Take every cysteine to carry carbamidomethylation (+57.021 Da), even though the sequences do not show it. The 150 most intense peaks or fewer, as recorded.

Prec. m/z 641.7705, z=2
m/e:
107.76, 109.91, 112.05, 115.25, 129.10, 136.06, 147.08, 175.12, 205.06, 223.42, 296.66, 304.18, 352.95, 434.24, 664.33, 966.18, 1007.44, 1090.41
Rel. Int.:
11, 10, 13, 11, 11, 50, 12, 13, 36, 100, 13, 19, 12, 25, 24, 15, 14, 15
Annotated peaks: 175.12 y1, 205.06 b2, 434.24 y4, 664.33 y6, 1007.44 y9, 1090.41 b11-H2O
Leading candidate: M[+15.9949]GANNDTEGTTR, probability 0.90
PTMs: oxidation on M1
Formula: C47H79N17O23S
Error: +0.7 ppm
Bond coverage: 5 of 11
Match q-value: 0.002
Protein's organism: Saccharomyces cerevisiae
Neutral mass: 1281.526 Da

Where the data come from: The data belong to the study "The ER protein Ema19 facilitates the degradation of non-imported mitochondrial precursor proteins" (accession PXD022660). Species listed for the study: Chlamydomonas reinhardtii and Saccharomyces cerevisiae. Experimental condition: material: cell lysate; medium: full medium with 2% glucose; extract: GFP-Trap co-immunoprecipitation, on-bead tryptic digest. Enzyme: trypsin. The data come from Q Exactive HF. Peaks come from MaxQuant's processed lists, in which most multiply charged fragments are given as 1+.